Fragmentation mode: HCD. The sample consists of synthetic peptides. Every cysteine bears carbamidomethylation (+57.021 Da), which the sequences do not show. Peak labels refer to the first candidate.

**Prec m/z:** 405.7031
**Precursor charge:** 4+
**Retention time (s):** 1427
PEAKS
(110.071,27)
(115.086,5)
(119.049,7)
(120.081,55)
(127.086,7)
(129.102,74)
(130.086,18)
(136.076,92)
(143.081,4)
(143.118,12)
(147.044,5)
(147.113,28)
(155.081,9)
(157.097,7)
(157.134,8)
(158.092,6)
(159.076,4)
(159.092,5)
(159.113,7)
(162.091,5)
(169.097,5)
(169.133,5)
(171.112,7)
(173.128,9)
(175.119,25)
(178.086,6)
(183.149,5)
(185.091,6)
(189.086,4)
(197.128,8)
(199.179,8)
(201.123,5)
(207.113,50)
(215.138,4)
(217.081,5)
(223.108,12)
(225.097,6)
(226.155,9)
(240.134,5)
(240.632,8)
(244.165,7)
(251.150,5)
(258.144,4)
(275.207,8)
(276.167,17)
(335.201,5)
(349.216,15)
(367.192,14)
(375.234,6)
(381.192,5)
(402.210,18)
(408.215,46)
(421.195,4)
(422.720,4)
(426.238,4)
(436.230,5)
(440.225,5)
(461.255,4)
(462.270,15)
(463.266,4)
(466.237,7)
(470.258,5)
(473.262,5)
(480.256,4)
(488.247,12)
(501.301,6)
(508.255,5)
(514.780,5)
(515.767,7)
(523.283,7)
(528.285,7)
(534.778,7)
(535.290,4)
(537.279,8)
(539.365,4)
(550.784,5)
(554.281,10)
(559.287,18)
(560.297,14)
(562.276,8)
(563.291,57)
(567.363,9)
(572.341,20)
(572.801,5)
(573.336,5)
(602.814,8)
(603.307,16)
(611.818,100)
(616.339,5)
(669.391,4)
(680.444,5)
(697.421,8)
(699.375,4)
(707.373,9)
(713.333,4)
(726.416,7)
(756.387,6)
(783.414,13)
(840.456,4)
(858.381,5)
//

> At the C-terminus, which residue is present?
R (arginine).

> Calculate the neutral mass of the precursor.
The calculation (m/z − 1.00728) × 4 returns 1618.783 Da.

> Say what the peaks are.
110.071: H immonium | 120.081: F immonium | 127.086: int(PG-28) | 136.076: Y immonium | 155.081: int(PG) | 157.097: int(PS-28) | 158.092: y1-17 | 173.128: int(SL-28) | 175.119: y1 | 185.091: int(PS) | 201.123: int(SL) | 223.108: a2 | 225.097: int(SH) | 375.234: y3 | 408.215: y11^3 | 440.225: int(PGER) | 461.255: y8-18^2 | 462.270: y4 | 470.258: y8^2 | 534.778: y9^2 | 537.279: int(PGERP) | 554.281: y10-18^2 | 563.291: y10^2 | 602.814: y11-18^2 | 603.307: y11-17^2 | 611.818: y11^2 | 783.414: y7

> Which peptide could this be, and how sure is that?
YSFPGERPSHSLSR
Estimated confidence: almost certain

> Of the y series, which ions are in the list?
y1, y3, y4, y7, y8, y9, y10 and y11.

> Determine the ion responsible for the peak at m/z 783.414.
That peak, m/z 783.414, is y7: the last 7 residues (PSHSLSR), charge 1+.

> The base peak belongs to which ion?
m/z: 611.818 | Ion: y11^2 | Description: the last 11 residues (PGERPSHSLSR), charge 2+

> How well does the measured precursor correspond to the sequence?
The expected m/z is 405.7036, making the error -1.2 ppm.